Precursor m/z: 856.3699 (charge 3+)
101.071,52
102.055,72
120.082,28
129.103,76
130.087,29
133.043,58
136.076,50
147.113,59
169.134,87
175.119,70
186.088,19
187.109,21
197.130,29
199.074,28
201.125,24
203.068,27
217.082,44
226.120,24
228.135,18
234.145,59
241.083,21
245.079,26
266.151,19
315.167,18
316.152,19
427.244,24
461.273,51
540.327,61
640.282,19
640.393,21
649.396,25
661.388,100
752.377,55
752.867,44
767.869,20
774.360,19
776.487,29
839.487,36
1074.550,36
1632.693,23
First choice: SDISDQEEDEESEGC(+57.02)PVSINLSK, 90%
Modified residues: carbamidomethylation on C15 | Chemical formula: C102H163N27O48S | Calculated monoisotopic mass: 2566.0865 Da | Cleavages seen: 7 of 22 | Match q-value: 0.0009 | Organism: Homo sapiens | Measured neutral mass: 2566.088 Da
Peak annotations: immonium Q at 101.071, immonium E at 102.055, y1-H2O+ at 129.103, y1-NH3+ at 130.087, immonium C(cam) at 133.043, y1+ at 147.113, b2+ at 203.068, y2+ at 234.145, internal-SIN at 315.167, b3+ at 316.152, y4+ at 461.273, y6+ at 661.388, y10+ at 1074.550

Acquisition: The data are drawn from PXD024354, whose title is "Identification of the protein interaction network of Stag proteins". The sample comes from Homo sapiens. The sample: strain: HCT116 RAD21-mAID-mClover OsTIR1; material: chromatin-bound protein immunoprecipitate. Digest: trypsin. Data were collected on Q Exactive. Multiply charged fragments may be listed at their singly charged m/z, since the data were charge-deconvoluted.